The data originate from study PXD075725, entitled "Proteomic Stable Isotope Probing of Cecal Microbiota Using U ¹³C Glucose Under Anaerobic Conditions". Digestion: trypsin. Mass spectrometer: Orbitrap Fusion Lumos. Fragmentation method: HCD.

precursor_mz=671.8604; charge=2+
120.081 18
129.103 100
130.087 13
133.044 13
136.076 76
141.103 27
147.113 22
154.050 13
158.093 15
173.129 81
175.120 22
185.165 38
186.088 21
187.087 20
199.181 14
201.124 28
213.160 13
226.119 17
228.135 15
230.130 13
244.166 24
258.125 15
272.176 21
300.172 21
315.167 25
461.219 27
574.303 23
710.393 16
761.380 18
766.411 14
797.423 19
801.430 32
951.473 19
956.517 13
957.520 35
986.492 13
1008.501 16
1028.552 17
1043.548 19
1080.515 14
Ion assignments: 147.113 y(1) +K, 244.166 y(2) +P, 461.219 y(4) +GC(cam), 574.303 y(5) +I, 801.430 y(7) +QV, 957.520 y(9) +GV, 1028.552 y(10) +A, 201.124 b(2) +SI, 315.167 b(3) +N, 129.103 y(1)-H2O, 130.087 y(1)-NH3, 173.129 a(2), 228.135 internal AGV, 133.044 imm(C(cam))
Call: SINAGVQVIGC(cam)PK, very high, 99%
PTMs: carbamidomethylation on C11
Monoisotopic mass: 1341.7075 Da
Explained intensity: 46%
Precursor neutral mass: 1341.706 Da